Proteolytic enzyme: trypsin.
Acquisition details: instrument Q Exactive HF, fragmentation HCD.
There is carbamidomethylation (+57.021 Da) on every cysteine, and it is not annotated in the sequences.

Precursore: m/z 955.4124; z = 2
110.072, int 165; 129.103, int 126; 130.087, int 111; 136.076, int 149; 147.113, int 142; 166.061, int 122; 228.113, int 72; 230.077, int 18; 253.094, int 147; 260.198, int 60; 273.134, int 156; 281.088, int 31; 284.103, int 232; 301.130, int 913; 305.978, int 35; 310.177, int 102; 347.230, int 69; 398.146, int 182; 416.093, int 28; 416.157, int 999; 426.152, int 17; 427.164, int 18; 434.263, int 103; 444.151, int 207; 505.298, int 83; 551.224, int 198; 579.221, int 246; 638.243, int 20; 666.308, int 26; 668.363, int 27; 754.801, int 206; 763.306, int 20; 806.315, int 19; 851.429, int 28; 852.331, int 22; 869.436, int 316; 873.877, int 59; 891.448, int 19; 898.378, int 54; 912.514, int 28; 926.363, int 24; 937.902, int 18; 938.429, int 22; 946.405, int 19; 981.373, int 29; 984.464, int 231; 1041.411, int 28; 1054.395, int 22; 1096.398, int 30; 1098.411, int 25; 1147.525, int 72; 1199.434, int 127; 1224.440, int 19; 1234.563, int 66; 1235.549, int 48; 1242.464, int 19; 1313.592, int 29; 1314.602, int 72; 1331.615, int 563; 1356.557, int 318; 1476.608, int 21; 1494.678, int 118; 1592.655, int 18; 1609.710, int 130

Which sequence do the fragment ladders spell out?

The uncharged mass of the precursor at m/z 955.4124 (2+) is 1908.810 Da.

y ions: C-terminus first, starting mass water plus a proton (19.018):
y1 147.113: +128.095 = K
y2 260.198: +113.085 = L/I
y3 347.230: +87.032 = S
y4 434.263: +87.033 = S
y5 505.298: +71.035 = A
y6 668.363: +163.065 = Y
y8 869.436: +201.073 = a gap (could be N + S, in either order)
y9 984.464: +115.028 = possibly D
y10 1147.525: +163.061 = Y
y11 1234.563: +87.038 = S
y12 1331.615: +97.052 = P
y13 1494.678: +163.063 = Y
y14 1609.710: +115.032 = D
The whole peptide (MH+) lies 300.11 above the last y ion, matching a gap (could be H + Y, or N + W, in either order)

b ions, from the N-terminus, starting at a proton (1.007):
b2 301.130: +300.123 = a gap (could be H + Y, or N + W, in either order)
b3 416.157: +115.027 = D
b4 579.221: +163.064 = Y
b6 763.306: +184.085 = a gap (could be P + S, in either order)
b7 926.363: +163.057 = Y
b? 1242.464: +316.101 = unidentified residues

Putting the steps together: [gap 300.123]DYPSY[gap 115.028][gap 201.073]YASSLK. This is not a full sequence. L is written for L/I.

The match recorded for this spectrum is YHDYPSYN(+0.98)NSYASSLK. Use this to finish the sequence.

YH accounts for the 300.123 gap (calc. 300.122).
N(+0.98) accounts for the 115.028 gap (calc. 115.027).
NS accounts for the 201.073 gap (calc. 201.075).
Total: 1908.817 Da calculated, 1908.810 Da from the precursor.

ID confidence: 0.99
Fragment assignments: 416.157 b3, 301.130 b2, 1331.615 y12, 869.436 y8, 579.221 b4, 984.464 y9, 551.224 a4, 398.146 b3-H2O, 110.072 Imm-H, 273.134 a2, 136.076 Imm-Y, 253.094 internal HD, 147.113 y1, 1609.710 y14, 129.103 y1-H2O, 1494.678 y13, 130.087 y1-NH3, 434.263 y4, 505.298 y5, 1314.602 y12-NH3, 1147.525 y10, 347.230 y3, 1234.563 y11, 260.198 y2, 873.877 y15(2+), 898.378 a7, 1313.592 y12-H2O, 851.429 y8-H2O, 668.363 y6, 666.308 y12(2+), 926.363 b7, 763.306 b6, 946.405 precursor-H2O(2+), 1242.464 b10, 230.077 internal N(+0.98)N